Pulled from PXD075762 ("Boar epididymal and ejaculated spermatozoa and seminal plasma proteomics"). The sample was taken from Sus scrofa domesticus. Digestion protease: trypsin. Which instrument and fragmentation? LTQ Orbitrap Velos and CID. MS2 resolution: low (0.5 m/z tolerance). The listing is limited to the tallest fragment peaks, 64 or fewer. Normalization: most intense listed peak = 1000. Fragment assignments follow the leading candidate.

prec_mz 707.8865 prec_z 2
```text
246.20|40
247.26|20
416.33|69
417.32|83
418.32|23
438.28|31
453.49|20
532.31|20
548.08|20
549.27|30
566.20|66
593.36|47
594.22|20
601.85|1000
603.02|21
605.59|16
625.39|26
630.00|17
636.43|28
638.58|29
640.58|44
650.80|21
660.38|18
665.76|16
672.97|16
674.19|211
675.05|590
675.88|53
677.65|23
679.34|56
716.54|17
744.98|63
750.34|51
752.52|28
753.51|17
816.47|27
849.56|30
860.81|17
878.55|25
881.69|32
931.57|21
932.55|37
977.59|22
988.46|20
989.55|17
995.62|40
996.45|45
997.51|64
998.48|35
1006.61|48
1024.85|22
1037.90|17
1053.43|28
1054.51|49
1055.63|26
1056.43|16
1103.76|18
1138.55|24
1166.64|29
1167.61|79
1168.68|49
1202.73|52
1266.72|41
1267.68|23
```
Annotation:
| m/z | ion |
|---|---|
| 438.28 | y3+ |
| 566.20 | y4+ |
| 679.34 | y5+ |
| 750.34 | y6+ |
| 878.55 | y7+ |
| 1006.61 | y8+ |
| 1202.73 | y10+ |
| 601.85 | y10++ |
| 849.56 | b8+ |
| 977.59 | b9+ |
| 549.27 | y4-NH3+ |
Candidate: VIPVQQAIQM(diox)QK (confidence 85%)
Theoretical neutral mass: 1413.7650 Da
Explained intensity: 37%
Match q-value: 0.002
Protein: Uncharacterized protein (A0A8D0JYD7)